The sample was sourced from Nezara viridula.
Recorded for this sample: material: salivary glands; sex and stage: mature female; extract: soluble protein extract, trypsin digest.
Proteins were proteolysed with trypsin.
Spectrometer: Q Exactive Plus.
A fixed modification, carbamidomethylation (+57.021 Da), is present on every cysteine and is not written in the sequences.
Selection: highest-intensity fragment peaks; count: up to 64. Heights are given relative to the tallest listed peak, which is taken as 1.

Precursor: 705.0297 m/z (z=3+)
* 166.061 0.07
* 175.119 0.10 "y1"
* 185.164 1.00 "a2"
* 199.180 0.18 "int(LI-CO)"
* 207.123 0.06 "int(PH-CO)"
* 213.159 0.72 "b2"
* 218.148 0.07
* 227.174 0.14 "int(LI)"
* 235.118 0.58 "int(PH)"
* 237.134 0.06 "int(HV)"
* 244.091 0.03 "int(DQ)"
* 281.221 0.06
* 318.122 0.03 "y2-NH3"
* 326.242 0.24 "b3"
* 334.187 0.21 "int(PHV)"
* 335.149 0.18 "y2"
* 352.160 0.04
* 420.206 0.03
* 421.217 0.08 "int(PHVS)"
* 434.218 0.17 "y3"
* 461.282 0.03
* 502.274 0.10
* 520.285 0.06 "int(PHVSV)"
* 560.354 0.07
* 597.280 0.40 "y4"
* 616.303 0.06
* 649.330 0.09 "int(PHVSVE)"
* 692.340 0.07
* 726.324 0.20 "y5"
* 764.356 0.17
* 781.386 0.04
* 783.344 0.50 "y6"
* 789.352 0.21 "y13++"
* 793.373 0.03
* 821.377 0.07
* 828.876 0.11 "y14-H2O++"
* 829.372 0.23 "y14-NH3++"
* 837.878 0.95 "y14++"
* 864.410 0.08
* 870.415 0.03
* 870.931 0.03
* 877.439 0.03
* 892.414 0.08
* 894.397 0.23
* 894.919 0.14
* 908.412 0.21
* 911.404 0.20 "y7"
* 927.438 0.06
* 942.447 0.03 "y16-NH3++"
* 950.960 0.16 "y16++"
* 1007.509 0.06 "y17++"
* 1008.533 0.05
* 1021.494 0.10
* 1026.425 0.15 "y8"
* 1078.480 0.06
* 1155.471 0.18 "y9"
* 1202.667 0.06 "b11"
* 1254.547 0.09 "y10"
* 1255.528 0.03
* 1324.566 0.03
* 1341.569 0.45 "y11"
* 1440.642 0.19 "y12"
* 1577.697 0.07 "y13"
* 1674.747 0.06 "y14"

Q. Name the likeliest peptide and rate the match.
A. VLIIPHVSVEDQGEYVCR, 99%

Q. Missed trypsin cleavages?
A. There are none.

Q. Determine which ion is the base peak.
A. Ion: a2. m/z: 185.164. Corresponds to the first 2 residues (VL), charge 1+, minus CO.

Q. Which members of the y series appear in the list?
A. y1, y2, y3, y4, y5, y6, y7, y8, y9, y10, y11, y12, y13, y14, y16 and y17.